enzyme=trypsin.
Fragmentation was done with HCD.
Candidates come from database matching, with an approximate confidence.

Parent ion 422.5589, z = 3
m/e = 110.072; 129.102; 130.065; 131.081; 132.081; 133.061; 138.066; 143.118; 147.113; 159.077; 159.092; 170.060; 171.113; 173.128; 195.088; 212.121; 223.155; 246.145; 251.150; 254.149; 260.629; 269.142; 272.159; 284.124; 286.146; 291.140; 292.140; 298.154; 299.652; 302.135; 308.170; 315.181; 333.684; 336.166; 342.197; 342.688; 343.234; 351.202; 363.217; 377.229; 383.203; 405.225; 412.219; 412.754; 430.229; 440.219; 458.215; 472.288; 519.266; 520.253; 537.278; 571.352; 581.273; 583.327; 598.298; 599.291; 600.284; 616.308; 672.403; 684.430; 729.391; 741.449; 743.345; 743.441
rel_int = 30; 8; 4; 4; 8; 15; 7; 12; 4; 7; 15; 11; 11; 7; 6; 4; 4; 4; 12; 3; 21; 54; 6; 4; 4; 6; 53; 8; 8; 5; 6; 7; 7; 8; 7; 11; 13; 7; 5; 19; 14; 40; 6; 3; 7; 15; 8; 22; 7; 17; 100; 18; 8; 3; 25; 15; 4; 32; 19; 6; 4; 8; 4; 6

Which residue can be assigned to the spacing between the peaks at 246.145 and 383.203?
The gap amounts to 137.058; the matching residue is histidine (H) at residue mass 137.059.

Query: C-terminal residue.
Asparagine (N).

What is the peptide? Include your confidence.
* WKEATIPGHLN - near certain

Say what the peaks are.
537.28 y5, 269.14 y5²⁺, 292.14 internal-PGH, 405.23 internal-IPGH, 616.31 b5, 110.07 imm H, 598.30 b5-H2O, 260.63 y5-NH3²⁺, 520.25 y5-NH3, 133.06 y1, 159.09 imm W, 383.20 y3, 251.15 internal-HL, 298.15 b2-NH3, 299.65 b5-H2O²⁺, 315.18 b2, 430.23 internal-KEAT, 308.17 internal-GHL, 195.09 internal-GH, 302.14 internal-EAT, 284.12 internal-EAT-H2O, 246.15 y2, 223.16 internal-HL-CO, 729.39 b6

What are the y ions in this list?
y1, y2, y3 and y5.

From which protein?
Fibronectin (FN1, P02751), residues 654 to 664.

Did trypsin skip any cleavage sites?
1 missed: after K2.